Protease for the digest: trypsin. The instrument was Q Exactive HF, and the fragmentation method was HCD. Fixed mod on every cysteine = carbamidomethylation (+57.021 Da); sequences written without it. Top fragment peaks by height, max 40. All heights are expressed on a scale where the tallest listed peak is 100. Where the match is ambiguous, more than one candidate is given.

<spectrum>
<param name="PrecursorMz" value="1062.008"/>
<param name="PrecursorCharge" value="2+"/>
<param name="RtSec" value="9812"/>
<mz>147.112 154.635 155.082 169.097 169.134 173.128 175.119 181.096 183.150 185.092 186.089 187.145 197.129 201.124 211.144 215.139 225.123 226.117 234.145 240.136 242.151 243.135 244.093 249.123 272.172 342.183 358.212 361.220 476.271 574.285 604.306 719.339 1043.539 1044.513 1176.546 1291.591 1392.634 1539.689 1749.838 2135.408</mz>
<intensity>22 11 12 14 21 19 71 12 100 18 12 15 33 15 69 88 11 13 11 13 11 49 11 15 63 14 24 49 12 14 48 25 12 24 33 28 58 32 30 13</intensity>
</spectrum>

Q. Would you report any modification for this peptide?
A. Modifications to report: none.

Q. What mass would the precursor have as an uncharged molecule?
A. Result 2122.001 Da; calc: (m/z − 1.00728) × 2.

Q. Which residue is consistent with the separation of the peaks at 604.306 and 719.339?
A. It works out to 115.033, which fits aspartate (D) (residue mass 115.027).

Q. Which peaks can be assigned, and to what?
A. 175.119 y1; 183.150 int. PL-CO; 211.144 int. PL; 215.139 a2; 225.123 b2-H2O; 243.135 b2; 244.093 int. QD; 249.123 int. FT; 342.183 int. LMP; 358.212 int. PLF; 361.220 y3; 574.285 int. PLFTD; 604.306 y5; 719.339 y6; 1176.546 y10; 1291.591 y11; 1392.634 y12; 1539.689 y13; 1749.838 y15

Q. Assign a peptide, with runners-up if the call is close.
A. ELMPLFTDLTQDDQDSVR, probability 99%

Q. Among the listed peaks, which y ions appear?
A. y1, y3, y5, y6, y10, y11, y12, y13 and y15.

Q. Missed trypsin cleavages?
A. Count: 0.